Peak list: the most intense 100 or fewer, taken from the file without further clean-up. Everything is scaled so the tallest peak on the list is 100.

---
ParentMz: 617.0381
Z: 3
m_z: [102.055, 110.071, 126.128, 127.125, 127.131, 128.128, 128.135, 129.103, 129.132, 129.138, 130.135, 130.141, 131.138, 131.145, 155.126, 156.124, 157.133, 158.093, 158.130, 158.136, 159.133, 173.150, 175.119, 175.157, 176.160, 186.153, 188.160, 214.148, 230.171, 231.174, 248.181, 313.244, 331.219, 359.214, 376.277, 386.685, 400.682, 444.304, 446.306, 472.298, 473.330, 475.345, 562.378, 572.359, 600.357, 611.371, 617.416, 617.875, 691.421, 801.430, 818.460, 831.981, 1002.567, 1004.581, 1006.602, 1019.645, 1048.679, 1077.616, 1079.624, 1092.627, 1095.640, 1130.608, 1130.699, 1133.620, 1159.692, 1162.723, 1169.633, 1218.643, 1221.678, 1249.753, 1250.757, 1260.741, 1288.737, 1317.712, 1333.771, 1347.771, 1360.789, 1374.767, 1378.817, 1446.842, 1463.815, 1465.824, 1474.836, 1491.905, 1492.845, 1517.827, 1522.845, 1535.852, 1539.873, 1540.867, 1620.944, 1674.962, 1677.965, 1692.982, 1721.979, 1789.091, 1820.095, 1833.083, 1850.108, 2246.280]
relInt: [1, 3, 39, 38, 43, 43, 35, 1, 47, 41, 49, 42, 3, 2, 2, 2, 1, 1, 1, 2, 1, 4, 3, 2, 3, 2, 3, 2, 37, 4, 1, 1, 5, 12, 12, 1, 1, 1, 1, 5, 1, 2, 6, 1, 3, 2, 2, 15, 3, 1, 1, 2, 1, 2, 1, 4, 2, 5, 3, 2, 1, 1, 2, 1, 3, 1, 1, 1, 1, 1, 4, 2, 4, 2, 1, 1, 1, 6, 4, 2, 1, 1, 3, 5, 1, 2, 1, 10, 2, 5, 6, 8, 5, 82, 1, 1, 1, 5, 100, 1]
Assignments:
102.06	imm. E
126.13	reporter
127.13	reporter
127.13	reporter
128.13	reporter
128.14	reporter
129.13	reporter
129.14	reporter
130.14	reporter
130.14	reporter
131.14	reporter
131.15	reporter
230.17	cleaved tag
231.17	cleaved tag 13C
331.22	a(1)
359.21	b(1)
376.28	y(1)
444.30	a(2)
472.30	b(2)
475.35	y(2)
562.38	y(3)
572.36	a(3)
600.36	b(3)
691.42	y(4)
801.43	b(5)
1048.68	y(5)
1162.72	y(6)
1249.75	y(7)
1360.79	y(8)-NH3
1374.77	b(8)
Shortlist: {"[+229.1629]-ELQSNK[+229.1629]ESVK[+229.1629]": "90%"}
Modified residues: a TMT 6/10/11-plex tag on the N-terminus, a TMT 6/10/11-plex tag on K6 and a TMT 6/10/11-plex tag on K10
Error: -0.0 ppm
Share of listed intensity explained: 58%
Backbone bonds with an ion: 9 of 9
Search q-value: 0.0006
From protein: Golgin subfamily B member 1 (GOLGB1, Q14789)
Location: 2104-2113
Measured neutral mass: 1848.092 Da
Residues whose order the peaks leave open: none

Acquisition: The sample is from Homo sapiens. Sample conditions: strain: iPSC line with NKX2-1 GFP and SFTPC tdTomato reporters; material: iPSC-derived alveolar epithelial type 2 cells; genotype: doxycycline-inducible KRAS G12D in AAVS1; extract: whole proteome; tmt mix: doxycycline vs vehicle. Digestion: trypsin. MS instrument: Q Exactive HF-X. Where isotope peaks gave a fragment's charge, it was converted to its singly charged m/z.